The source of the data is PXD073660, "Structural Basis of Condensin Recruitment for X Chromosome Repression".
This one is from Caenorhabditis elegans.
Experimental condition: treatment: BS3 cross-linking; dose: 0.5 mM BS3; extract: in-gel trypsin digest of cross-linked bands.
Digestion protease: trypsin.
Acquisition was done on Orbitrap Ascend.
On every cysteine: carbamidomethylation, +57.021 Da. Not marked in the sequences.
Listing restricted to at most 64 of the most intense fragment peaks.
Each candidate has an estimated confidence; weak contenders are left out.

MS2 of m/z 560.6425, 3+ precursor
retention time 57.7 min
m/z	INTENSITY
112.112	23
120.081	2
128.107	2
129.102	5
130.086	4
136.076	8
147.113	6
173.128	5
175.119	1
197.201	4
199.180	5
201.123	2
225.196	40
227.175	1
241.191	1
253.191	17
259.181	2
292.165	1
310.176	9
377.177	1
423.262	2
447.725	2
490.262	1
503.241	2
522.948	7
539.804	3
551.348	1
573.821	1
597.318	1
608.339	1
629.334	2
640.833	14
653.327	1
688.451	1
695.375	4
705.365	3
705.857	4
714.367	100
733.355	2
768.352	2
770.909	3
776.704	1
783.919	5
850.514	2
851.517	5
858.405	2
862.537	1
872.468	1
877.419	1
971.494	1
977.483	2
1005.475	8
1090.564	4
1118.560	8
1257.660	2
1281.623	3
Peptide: [+26.0157]-ILFSDRNISGQIYK (confidence 0.80)
Ion assignments: 147.113: y1, 310.176: y2, 423.262: y3, 608.339: y5, 695.375: y6, 539.804: y9(2+), 597.318: y10(2+), 640.833: y11(2+), 714.367: y12(2+), 770.909: y13(2+), 253.191: b2, 872.468: b7, 1257.660: b11, 629.334: b11(2+), 129.102: y1-18, 130.086: y1-17, 292.165: y2-18, 705.365: y12-18(2+), 705.857: y12-17(2+), 112.112: a1, 225.196: a2, 173.128: IS-28 internal, 201.123: IS internal, 120.081: imm(F), 136.076: imm(Y)